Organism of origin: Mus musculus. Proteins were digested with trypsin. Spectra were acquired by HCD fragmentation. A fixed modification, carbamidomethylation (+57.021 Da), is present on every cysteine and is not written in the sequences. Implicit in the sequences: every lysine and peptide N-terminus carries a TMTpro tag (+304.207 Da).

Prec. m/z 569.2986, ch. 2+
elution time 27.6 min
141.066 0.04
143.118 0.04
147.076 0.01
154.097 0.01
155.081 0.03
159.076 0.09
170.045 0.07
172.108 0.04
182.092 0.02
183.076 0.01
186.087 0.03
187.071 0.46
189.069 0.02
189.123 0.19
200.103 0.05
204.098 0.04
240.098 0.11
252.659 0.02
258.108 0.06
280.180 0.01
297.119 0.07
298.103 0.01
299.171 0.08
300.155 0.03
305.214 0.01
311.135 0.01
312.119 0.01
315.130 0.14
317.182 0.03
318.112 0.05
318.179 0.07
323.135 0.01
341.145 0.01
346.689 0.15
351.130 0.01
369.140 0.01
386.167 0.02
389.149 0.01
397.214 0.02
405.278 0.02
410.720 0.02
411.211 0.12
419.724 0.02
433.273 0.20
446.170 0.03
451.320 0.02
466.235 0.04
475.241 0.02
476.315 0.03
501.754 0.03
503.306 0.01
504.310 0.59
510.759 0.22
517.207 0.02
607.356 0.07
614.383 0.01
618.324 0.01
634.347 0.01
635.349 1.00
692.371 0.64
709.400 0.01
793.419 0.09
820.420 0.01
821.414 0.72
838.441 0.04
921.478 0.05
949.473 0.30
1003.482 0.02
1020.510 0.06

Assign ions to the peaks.
y2+ +AV 189.123; y3+ +Q 317.182; b1+ +Q 433.273; b2+ +A 504.310; b3+ +M 635.349; b4+ +G 692.371; b5+ +E 821.414; b6+ +Q 949.473; b7+ +A 1020.510; y3-H2O+ 299.171; y3-NH3+ 300.155; b3-NH3+ 618.324; b7-NH3+ 1003.482; a1+ 405.278; a2+ 476.315; a3+ 607.356; a5+ 793.419; a6+ 921.478; internal-GE-CO 159.076; internal-QA-CO 172.108; internal-GE 187.071; internal-MG 189.069; internal-QA 200.103; internal-EQ-H2O 240.098; internal-EQ 258.108; internal-GEQ-H2O 297.119; internal-GEQ 315.130; internal-MGE 318.112; internal-GEQA 386.167; internal-AMGE 389.149; internal-MGEQ 446.170; cleaved tag 305.214

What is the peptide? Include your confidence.
#1 QAMGEQAV [99%]

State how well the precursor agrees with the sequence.
Taking 569.2983 as the calculated m/z, the error equals +0.5 ppm.

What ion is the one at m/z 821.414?
It is b5+ at m/z 821.414: the first 5 residues (QAMGE), charge 1+.